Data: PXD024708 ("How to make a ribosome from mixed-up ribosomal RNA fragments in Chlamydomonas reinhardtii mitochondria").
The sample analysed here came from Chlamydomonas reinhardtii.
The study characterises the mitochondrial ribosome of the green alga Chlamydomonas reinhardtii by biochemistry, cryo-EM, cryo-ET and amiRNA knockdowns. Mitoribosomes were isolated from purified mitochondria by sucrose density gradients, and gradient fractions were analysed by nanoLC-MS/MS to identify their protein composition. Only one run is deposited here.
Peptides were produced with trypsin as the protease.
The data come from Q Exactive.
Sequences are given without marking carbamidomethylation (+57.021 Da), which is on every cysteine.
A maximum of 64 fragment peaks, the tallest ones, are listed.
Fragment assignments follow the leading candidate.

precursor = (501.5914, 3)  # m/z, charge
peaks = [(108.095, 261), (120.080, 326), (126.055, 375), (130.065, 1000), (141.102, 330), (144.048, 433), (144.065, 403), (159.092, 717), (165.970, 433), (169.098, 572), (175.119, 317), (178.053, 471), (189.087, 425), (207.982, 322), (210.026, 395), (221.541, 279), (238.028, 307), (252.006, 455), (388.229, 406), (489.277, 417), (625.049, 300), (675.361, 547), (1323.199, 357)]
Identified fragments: 175.119 (y1), 388.229 (y4), 489.277 (y5), 675.361 (y6), 189.087 (a2), 159.092 (immonium W)
Possible identities:
1. DTSAPAIATWTAAAR [90%]
Backbone bonds with an ion: 4 of 14
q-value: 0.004
Source protein: Uncharacterized protein (CHLRE_14g615450v5, A0A2K3CXJ4)
Residues: 453-467
Species: Chlamydomonas reinhardtii